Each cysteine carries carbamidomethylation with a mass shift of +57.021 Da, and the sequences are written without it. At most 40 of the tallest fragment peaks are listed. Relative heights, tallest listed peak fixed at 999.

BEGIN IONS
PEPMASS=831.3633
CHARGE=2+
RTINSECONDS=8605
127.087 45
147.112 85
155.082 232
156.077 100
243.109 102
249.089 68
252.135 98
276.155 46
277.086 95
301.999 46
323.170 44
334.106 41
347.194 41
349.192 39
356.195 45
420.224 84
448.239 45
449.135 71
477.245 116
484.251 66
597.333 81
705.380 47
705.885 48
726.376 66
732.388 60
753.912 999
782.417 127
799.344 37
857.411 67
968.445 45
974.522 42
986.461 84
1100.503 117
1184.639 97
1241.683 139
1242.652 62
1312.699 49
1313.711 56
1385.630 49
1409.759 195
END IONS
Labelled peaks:
156.077	y1
243.109	y2
356.195	y3
484.251	y4
597.333	y5
726.376	y6
857.411	y7
986.461	y8
1100.503	y9
1385.630	y12
277.086	b2
334.106	b3
449.135	b4
968.445	y8-H2O
249.089	a2
Peptide candidates:
* M(ox)EGDLNEMEIQLSH [99%]
Modified residues: oxidation on M1
Theoretical neutral mass: 1660.7073 Da
Intensity explained: 28%
Bond coverage: 12 of 13
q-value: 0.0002
Observed mass: 1660.712 Da
Termini: one end was not made by the enzyme
Residues whose order the peaks leave open: M1-E2

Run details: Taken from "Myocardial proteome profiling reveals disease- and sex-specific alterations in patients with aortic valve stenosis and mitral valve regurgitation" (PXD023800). Species sampled: Homo sapiens. Conditions of this sample: run type: pooled QC; method: Q Exactive HF-X, label-free data-dependent acquisition, unfractionated. enzyme=trypsin. The technique used to fragment the peptides was HCD.